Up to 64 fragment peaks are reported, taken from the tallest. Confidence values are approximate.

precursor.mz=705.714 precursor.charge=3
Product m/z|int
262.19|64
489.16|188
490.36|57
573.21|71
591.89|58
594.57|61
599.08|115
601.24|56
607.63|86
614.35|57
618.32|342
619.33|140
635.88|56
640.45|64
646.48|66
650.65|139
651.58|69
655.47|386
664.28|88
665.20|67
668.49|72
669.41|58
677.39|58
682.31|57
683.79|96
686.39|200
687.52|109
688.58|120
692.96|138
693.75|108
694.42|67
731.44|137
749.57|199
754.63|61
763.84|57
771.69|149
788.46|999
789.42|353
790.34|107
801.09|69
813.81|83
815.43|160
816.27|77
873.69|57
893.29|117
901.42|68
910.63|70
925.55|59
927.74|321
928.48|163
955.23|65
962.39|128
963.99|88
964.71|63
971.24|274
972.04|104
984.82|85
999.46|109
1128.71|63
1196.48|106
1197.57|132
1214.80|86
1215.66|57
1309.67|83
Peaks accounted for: y7 at 788.46; b13-H2O²⁺ at 655.47; y7 isotope at 789.42; y5 at 618.32; b18²⁺ at 927.74; b19²⁺ at 971.24; b7 at 686.39; b15²⁺ at 749.57; y4 at 489.16; b9 or y17²⁺ at 928.48; b8 at 815.43; y5 isotope at 619.33; b14²⁺ at 692.96; y6 at 731.44; b12-NH3 at 1197.57; y16²⁺ at 893.29; b12-H2O²⁺ at 599.08; b10 at 999.46; b7 isotope at 687.52; b14-H2O²⁺ at 683.79; b13²⁺ at 664.28; y18²⁺ at 963.99; b12²⁺ at 607.63; b16²⁺ at 813.81; b13-H2O at 1309.67; b8 isotope at 816.27; b6 at 573.21; y8 at 901.42; y2 at 262.19; y11²⁺ at 594.57; y4 isotope at 490.36; y5-NH3 at 601.24
Assignment: STAAELLELAQSLGIENISR (confidence 99%)
Modifications: none | Elemental formula: C90H155N25O33 | Explained intensity: 69% | Neutral mass: 2114.120 Da | Residues whose order the peaks leave open: S1-T2, E5-L6, Q11-S12, N17-I18

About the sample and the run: The study's record names Bathymodiolus thermophilus and Bathymodiolus azoricus. Peptides were generated by digestion with trypsin. Fragment m/z values are accurate only to about 0.5.